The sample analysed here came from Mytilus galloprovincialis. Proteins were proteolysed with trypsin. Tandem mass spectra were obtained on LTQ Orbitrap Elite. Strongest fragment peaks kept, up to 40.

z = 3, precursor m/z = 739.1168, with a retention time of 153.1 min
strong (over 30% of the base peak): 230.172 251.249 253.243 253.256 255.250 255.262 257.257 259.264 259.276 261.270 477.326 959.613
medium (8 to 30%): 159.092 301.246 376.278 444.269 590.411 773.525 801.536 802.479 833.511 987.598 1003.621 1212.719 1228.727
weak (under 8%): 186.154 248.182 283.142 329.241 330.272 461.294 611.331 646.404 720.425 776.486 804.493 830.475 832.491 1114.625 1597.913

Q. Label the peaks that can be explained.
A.
376.278,y1 +K(tmt)
477.326,y2 +T
590.411,y3 +L
776.486,y4 +W
833.511,y5 +G
1003.621,y7 +GL
1228.727,y9 +PQ
329.241,b1 +(tmt)-V
444.269,b2 +D
801.536,b3 +K(tmt)
987.598,b4 +W
1212.719,b6 +PQ
720.425,b9(2+) +GLG
301.246,a1
773.525,a3
959.613,a4
283.142,internal PQG
159.092,imm(W)
230.172,whole tag

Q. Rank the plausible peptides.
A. (tmt)-VDK(tmt)WPQGLGWLTK(tmt)
Estimated probability: 99%